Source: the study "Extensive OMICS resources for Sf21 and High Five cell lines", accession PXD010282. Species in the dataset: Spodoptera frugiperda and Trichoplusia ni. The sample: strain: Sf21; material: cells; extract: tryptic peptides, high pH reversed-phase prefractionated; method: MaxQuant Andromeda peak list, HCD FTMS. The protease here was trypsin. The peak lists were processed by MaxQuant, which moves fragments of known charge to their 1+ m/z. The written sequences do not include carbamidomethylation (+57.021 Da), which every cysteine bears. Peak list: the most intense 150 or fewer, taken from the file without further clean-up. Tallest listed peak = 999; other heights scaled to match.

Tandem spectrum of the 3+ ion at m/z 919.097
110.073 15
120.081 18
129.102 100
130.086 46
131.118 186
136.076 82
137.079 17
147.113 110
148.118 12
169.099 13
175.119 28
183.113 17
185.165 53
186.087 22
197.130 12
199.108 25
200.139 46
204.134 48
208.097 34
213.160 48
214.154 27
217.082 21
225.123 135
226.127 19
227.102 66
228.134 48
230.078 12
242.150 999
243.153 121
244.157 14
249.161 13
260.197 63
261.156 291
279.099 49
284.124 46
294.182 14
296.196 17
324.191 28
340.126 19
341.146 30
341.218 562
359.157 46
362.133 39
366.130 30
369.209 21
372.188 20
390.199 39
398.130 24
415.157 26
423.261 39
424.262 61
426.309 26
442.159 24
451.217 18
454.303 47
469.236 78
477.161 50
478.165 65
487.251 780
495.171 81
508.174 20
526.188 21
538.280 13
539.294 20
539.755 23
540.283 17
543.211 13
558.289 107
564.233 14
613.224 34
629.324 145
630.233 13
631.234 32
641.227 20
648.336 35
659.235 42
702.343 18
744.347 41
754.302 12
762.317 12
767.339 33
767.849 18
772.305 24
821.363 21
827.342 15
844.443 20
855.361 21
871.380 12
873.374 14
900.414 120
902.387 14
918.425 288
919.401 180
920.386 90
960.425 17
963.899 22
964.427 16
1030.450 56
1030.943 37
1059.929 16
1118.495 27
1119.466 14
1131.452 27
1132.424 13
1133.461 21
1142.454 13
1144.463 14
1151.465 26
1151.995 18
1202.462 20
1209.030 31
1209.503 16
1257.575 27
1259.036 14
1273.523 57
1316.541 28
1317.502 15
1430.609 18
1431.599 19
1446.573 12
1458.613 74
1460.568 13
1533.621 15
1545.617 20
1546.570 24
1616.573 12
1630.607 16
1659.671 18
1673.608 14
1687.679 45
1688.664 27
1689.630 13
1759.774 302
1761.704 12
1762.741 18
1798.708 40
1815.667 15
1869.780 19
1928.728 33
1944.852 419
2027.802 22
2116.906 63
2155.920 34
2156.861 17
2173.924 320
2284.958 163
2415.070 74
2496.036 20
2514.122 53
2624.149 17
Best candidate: IQVLQGGN(+0.98)GQPESGRDSASEDAAPEGGK (prob. 95%)
Molecular formula: C111H179N35O47; Calculated mass: 2754.2693 Da; Matched intensity: 64%; Cleavages seen: 19 of 27; Protein: Protein CDV3 homolog (LOC118279945, A0A2H1W611); Position in protein: 79-106; Taxon: Spodoptera frugiperda
Matched peaks: 242.15 -> b2 | 487.25 -> y5 | 341.22 -> b3 | 1944.85 -> y20 | 2173.92 -> y23 | 1759.77 -> y18 | 261.16 -> y3 | 2284.96 -> y24-NH3 | 629.32 -> y7 | 225.12 -> b2-NH3 | 243.15 -> b2 isotope | 147.11 -> y1 | 558.29 -> y6 | 129.10 -> y1-H2O | 2415.07 -> y25 | 227.10 -> int. PE | 2116.91 -> y22 | 1030.45 -> y21 2+ | 2514.12 -> y26 | 185.17 -> int. VL-CO | 213.16 -> int. VL | 228.13 -> int. QV | 204.13 -> y2 | 454.30 -> b4 | 130.09 -> y1-NH3 | 284.12 -> int. PEG | 200.14 -> int. QV-CO | 744.35 -> y8 | 390.20 -> y4 | 1030.94 -> y21 2+ isotope | 2155.92 -> y23-H2O | 767.34 -> y16 2+ | 341.15 -> int. PEGG | 324.19 -> b3-NH3 | 214.15 -> a2 | 1257.58 -> y26 2+ | 1118.50 -> y12 | 426.31 -> a4 | 199.11 -> int. PE-CO | 186.09 -> int. QG | 217.08 -> int. ES | 372.19 -> y4-H2O | 226.13 -> b2-NH3 isotope | 960.43 -> y10 | 540.28 -> y6-H2O | 244.16 -> b2 2nd isotope | 169.10 -> int. AP | 148.12 -> y1 isotope | 871.38 -> y18-H2O 2+ | 230.08 -> int. GGN(+0.98)